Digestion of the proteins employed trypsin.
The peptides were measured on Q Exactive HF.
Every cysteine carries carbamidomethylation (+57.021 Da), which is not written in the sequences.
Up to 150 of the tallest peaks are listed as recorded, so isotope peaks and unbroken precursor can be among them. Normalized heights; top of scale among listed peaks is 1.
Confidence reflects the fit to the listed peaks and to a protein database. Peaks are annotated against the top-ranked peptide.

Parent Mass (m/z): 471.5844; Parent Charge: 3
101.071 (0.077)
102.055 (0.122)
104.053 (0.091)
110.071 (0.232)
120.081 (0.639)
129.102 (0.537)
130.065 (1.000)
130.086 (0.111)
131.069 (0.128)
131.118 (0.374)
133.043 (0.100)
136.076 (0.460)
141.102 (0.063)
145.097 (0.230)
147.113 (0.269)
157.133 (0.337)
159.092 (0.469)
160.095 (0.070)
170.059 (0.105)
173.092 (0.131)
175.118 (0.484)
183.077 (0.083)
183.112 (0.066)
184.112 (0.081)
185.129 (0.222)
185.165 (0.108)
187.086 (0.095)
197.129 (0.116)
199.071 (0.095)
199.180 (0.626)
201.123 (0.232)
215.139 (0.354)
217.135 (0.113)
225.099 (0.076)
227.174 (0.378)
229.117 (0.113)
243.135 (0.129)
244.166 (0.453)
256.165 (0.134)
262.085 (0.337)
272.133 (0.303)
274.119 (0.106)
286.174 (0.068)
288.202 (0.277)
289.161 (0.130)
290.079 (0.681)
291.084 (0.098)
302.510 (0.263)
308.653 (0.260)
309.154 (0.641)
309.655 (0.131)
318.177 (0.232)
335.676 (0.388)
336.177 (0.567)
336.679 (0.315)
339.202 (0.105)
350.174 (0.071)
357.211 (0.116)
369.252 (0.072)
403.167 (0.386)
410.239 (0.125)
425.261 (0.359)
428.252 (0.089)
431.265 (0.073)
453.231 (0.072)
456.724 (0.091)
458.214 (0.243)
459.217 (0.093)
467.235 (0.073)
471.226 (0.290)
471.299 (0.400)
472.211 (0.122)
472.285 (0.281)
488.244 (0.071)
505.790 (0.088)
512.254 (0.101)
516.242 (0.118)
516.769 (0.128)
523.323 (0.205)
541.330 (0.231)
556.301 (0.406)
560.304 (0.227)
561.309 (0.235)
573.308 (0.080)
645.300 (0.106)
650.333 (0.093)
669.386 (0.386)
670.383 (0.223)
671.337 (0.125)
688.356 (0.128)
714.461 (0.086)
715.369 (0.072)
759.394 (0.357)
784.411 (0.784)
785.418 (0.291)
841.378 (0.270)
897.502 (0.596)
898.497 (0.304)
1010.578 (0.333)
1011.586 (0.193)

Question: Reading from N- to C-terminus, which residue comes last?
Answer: The residue is arginine (R).

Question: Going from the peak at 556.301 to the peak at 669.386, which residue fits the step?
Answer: Measured gap 113.085 versus residue mass 113.084: a match to leucine or isoleucine (L/I).

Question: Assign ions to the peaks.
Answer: 175.118 = y1 +R, 288.202 = y2 +I, 425.261 = y3 +H, 556.301 = y4 +M, 669.386 = y5 +L, 784.411 = y6 +D, 897.502 = y7 +L, 1010.578 = y8 +L, 505.790 = y8++, 650.333 = y10++ +CE, 274.119 = b2 +IC, 403.167 = b3 +E, 516.242 = b4 +L, 561.309 = y9-H2O++, 102.055 = Imm-E, 104.053 = Imm-M, 110.071 = Imm-H, 133.043 = Imm-C(cam), 785.418 = y6 isotope, 1011.586 = y8 isotope

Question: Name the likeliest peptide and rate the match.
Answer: ICELLDLMHIR
Estimated probability: 99%

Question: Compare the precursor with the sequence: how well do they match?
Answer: Theory gives m/z 471.5845; the error is then -0.1 ppm.

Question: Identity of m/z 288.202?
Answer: The peak at m/z 288.202 is the ion y2, which here means the last 2 residues (IR), charge 1+.

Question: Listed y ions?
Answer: y1, y2, y3, y4, y5, y6, y7, y8 and y10.